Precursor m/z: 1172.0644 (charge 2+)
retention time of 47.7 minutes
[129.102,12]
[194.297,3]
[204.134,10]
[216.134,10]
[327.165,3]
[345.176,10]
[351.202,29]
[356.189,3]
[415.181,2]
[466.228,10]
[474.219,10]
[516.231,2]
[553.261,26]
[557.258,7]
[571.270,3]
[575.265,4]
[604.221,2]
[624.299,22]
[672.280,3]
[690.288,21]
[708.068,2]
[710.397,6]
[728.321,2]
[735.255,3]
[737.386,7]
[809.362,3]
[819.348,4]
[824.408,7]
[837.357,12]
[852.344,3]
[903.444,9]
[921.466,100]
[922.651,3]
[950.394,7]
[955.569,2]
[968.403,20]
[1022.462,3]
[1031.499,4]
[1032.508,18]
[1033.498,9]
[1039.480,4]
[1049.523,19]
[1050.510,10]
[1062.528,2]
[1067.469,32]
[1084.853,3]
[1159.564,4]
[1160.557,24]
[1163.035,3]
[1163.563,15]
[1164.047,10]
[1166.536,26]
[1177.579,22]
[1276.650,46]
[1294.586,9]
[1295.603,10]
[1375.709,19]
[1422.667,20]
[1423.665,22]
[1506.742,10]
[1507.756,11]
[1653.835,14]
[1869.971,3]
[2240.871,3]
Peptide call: SKEETDFMVVQQPSLASDFGK [0.99]
Modified residues: none; Formula: C102H159N25O36S; Species: Homo sapiens; Measured neutral mass: 2342.114 Da; Residues the ladder does not order: S1-K2, G20-K21
Ions assigned:
129.102 y1-H2O
204.134 y2
216.134 b2
327.165 b3-H2O
345.176 b3
351.202 y3
356.189 internal VQQ
466.228 y4
474.219 b4
553.261 y5
557.258 b5-H2O
571.270 internal PSLASD
575.265 b5
624.299 y6
672.280 b6-H2O
690.288 b6
737.386 y7
809.362 a7
819.348 b7-H2O
824.408 y8
837.357 b7
903.444 y9-H2O
921.466 y9
950.394 b8-H2O
968.403 b8
1031.499 y10-H2O
1032.508 y10-NH3
1039.480 a9
1049.523 y10
1067.469 b9
1159.564 y11-H2O
1160.557 y11-NH3
1163.035 p-H2O++
1163.563 p-NH3++
1166.536 b10
1177.579 y11
1276.650 y12
1294.586 b11
1375.709 y13
1422.667 b12
1423.665 b12 13C
1506.742 y14
1507.756 y14 13C
1653.835 y15

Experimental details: The sample derives from Homo sapiens. The proteins had been digested by trypsin. The fragmentation method was HCD.